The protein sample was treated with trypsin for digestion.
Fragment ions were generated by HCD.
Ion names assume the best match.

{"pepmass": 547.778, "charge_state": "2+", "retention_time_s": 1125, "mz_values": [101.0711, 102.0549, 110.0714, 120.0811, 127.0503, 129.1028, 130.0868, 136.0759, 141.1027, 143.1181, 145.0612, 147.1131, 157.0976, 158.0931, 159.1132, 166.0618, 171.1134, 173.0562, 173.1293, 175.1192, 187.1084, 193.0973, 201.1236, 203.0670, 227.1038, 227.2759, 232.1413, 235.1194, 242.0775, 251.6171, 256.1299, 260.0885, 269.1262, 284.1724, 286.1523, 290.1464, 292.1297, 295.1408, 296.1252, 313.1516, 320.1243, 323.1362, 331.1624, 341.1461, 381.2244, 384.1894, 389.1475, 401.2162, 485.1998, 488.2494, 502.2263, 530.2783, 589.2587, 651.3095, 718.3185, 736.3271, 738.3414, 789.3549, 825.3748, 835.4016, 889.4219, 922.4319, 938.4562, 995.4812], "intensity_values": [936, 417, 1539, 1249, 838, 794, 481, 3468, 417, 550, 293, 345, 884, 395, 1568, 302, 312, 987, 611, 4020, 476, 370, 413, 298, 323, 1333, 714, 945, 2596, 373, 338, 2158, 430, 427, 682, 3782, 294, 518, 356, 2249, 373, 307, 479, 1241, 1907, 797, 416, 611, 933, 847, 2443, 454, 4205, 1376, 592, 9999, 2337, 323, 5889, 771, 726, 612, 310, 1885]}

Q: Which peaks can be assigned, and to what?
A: 102.0549 = immonium E; 129.1028 = a2; 136.0759 = immonium Y; 157.0976 = b2; 158.0931 = y1-NH3; 175.1192 = y1; 286.1523 = y2-H2O; 384.1894 = y3-NH3; 401.2162 = y3; 488.2494 = y4; 651.3095 = y5; 738.3414 = y6; 825.3748 = y7; 938.4562 = y8; 995.4812 = y9

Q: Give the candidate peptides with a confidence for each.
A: {"VGISSYSPER": "high"}

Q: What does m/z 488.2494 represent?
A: m/z 488.2494 is due to y4, that is, the last 4 residues (SPER), charge 1+.